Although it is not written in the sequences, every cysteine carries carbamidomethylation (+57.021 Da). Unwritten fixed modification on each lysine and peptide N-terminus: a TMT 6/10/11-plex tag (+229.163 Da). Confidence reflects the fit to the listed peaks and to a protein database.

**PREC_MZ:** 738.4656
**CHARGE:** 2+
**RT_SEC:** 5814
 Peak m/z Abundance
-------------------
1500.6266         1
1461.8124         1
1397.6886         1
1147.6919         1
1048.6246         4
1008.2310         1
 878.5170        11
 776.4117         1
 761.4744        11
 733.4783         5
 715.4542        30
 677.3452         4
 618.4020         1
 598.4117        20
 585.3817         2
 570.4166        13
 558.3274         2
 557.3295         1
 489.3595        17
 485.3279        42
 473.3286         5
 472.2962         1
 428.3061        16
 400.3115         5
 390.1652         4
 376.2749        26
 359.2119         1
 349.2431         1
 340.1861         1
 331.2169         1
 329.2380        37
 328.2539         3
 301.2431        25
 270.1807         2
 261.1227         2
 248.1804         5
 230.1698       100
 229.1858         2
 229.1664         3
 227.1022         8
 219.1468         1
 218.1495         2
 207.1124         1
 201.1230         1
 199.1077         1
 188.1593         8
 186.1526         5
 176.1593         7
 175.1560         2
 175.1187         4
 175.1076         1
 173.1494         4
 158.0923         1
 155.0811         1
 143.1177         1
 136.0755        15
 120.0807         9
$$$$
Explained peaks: y1 = 376.2749 | y2 = 489.3595 | y3 = 618.4020 | y4 = 715.4542 | y5 = 878.5170 | y7 = 1048.6246 | y8 = 1147.6919 | b1 = 329.2380 | b2 = 428.3061 | b3 = 485.3279 | b4 = 598.4117 | b5 = 761.4744 | a1 = 301.2431 | a2 = 400.3115 | a4 = 570.4166 | a5 = 733.4783 | internal PE-28 = 199.1077 | internal PE = 227.1022 | internal YP = 261.1227 | internal VGI = 270.1807 | internal PEI = 340.1861 | internal YPE = 390.1652 | imm(Y) = 136.0755 | intact tag = 230.1698
Call: VVGIYPEIK (99%)
Formula: C65[13C]8H120N12[15N]2O17; Calculated mass: 1474.9165 Da; Neutral mass: 1474.917 Da

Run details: Proteins were subjected to digestion with trypsin. The peptide ions were fragmented by HCD; the mass spectrometer was Q Exactive.